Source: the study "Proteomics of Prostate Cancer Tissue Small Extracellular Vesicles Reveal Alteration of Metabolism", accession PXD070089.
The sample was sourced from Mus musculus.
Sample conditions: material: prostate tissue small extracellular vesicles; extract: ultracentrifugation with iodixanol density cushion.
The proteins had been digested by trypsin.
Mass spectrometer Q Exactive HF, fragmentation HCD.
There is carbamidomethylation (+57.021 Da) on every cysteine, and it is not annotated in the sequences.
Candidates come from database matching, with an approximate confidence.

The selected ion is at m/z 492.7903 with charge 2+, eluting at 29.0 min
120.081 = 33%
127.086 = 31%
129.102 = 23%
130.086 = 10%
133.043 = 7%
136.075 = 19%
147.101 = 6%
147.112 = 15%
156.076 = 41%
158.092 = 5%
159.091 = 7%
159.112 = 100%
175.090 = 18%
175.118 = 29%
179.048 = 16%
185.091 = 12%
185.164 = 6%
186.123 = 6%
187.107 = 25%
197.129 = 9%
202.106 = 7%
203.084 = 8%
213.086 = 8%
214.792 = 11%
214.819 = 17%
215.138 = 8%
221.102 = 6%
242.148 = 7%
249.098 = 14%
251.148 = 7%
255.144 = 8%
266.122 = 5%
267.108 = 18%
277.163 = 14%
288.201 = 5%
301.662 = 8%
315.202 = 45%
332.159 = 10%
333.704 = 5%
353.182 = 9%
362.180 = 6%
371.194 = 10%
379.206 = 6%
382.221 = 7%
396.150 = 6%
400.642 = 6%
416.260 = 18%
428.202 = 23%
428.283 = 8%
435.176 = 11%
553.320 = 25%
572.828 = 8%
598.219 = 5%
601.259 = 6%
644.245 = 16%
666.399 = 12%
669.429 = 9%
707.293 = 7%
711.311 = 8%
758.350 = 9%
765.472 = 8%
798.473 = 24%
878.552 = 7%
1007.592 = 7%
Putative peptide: SVELQLPAK
Confidence in the match: 98%
Molecular formula: C44H77N11O14; Monoisotopic mass: 983.5651 Da; Precursor mass error: +0.9 ppm; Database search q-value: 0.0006; Observed mass: 983.566 Da; Peptide ends: one end was not made by the enzyme
Ions assigned: 147.11 [y1] | 315.20 [y3] | 428.28 [y4] | 669.43 [y6] | 798.47 [y7] | 187.11 [b2] | 129.10 [y1-H2O] | 130.09 [y1-NH3] | 159.11 [a2] | 353.18 [internal ELQ-H2O] | 371.19 [internal ELQ]